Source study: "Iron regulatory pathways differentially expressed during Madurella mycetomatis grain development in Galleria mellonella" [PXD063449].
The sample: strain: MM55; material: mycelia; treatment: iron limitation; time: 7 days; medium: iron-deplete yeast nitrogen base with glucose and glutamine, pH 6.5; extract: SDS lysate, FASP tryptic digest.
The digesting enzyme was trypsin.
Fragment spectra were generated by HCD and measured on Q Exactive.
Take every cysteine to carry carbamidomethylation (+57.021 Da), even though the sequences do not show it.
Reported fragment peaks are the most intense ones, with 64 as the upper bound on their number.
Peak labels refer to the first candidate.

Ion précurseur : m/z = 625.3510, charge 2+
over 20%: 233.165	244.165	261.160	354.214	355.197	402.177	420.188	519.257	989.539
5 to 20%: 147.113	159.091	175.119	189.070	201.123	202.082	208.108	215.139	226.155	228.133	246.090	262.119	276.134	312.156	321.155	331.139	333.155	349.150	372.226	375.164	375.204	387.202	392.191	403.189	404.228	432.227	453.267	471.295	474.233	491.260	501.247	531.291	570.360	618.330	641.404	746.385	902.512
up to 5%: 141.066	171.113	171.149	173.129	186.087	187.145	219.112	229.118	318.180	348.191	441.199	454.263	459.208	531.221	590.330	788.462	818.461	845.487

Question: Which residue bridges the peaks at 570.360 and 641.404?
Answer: The spacing of 71.044 matches alanine (A), whose residue mass is 71.037.

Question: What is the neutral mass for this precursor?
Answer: The neutral mass is 1248.687 Da, from (m/z − 1.00728) × 2.

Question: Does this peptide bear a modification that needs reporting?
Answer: No modification to report.

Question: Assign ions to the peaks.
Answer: 147.113 is y1; 244.165 is y2; 372.226 is y3; 471.295 is y4; 570.360 is y5; 641.404 is y6; 788.462 is y7; 845.487 is y8; 902.512 is y9; 989.539 is y10; 261.160 is b2; 348.191 is b3; 226.155 is y2-H2O; 354.214 is y3-H2O; 355.197 is y3-NH3; 454.263 is y4-NH3; 387.202 is b4-H2O; 233.165 is a2; 171.113 is int AV; 173.129 is int LS-CO; 201.123 is int LS; 202.082 is int SGG; 219.112 is int FA; 228.133 is int VQ; 262.119 is int GGF; 276.134 is int GFA; 318.180 is int FAV; 333.155 is int GGFA; 349.150 is int SGGF; 375.204 is int GFAV

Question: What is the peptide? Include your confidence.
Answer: FLSGGFAVVQPK - 99%

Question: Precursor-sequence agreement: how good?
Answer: The expected m/z is 625.3506, making the error +0.6 ppm.